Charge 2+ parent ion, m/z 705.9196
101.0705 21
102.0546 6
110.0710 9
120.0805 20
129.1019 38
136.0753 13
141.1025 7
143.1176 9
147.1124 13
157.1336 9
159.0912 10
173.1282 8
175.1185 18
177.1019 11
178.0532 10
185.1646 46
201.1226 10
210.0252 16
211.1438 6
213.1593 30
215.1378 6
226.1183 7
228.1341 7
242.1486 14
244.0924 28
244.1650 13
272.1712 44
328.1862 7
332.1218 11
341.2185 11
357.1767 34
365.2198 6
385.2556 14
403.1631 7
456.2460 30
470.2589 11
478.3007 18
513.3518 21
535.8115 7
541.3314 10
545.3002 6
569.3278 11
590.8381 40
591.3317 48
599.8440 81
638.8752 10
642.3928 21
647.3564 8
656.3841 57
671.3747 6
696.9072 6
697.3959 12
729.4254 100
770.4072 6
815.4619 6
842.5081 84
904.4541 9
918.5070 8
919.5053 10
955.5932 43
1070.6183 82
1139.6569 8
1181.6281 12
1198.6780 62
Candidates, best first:
1. VLQDLLSEKLPR, 99%
Formula: C63H111N17O19
Calculated mass: 1409.8242 Da
Cleavages seen: 11 of 11
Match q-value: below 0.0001
Protein match: TBC1 domain family member 2A (Tbc1d2, B1AVH7)
Position in protein: 756-767
Taxon: Mus musculus
Observed mass: 1409.825 Da
Peaks accounted for: 729.4254 = y6 | 842.5081 = y7 | 1070.6183 = y9 | 599.8440 = y10^2+ | 1198.6780 = y10 | 656.3841 = y11^2+ | 591.3317 = y10-17^2+ | 185.1646 = a2 | 272.1712 = y2 | 955.5932 = y8 | 590.8381 = y10-18^2+ | 357.1767 = int. LQD | 213.1593 = b2 | 456.2460 = b4 | 244.0924 = int. QD | 101.0705 = imm Q | 642.3928 = y5 | 513.3518 = y4 | 478.3007 = y8^2+ | 175.1185 = y1 | 242.1486 = int. LQ | 385.2556 = y3 | 470.2589 = int. LQDL | 569.3278 = b5 | 341.2185 = b3 | 541.3314 = a5 | 201.1226 = int. LS | 1139.6569 = b10 | 173.1282 = int. LS-28 | 535.8115 = y9^2+ | 365.2198 = y6^2+ | 211.1438 = int. LP | 102.0546 = imm E | 696.9072 = parent-18^2+

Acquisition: This one is from Mus musculus. Conditions of this sample: material: keratinocytes; genotype: Cre-inducible TurboID-MAP3K1 transgenic. Peptides were produced with trypsin as the protease. Acquired on Orbitrap Eclipse with HCD.